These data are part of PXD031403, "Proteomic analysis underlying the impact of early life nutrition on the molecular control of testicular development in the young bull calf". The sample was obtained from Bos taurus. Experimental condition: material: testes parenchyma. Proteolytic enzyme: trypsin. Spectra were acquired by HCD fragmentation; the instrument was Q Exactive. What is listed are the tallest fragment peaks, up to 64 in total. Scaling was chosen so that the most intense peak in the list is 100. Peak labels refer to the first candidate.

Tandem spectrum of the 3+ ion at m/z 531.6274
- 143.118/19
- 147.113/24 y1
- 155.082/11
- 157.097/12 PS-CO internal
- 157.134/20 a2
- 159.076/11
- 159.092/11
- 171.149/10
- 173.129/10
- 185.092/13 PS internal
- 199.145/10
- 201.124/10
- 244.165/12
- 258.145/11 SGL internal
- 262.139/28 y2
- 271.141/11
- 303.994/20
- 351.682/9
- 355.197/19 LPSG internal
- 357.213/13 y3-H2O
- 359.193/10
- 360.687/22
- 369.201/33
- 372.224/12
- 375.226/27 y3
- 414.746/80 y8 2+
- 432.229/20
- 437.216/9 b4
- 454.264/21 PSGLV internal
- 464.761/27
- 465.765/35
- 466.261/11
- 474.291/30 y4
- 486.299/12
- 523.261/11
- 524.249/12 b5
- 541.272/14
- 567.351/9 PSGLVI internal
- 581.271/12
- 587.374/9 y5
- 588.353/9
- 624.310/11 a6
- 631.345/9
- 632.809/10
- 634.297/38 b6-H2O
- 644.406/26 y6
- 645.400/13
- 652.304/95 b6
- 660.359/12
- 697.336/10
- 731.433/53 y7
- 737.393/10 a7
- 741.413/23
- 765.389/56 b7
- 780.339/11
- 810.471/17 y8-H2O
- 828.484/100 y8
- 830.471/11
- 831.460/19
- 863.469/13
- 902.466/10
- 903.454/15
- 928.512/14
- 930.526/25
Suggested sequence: ALDHSQLPSGLVIDK
Match confidence: 0.99
Modified residues: none
Molecular formula: C70H117N19O23
Species: Bos taurus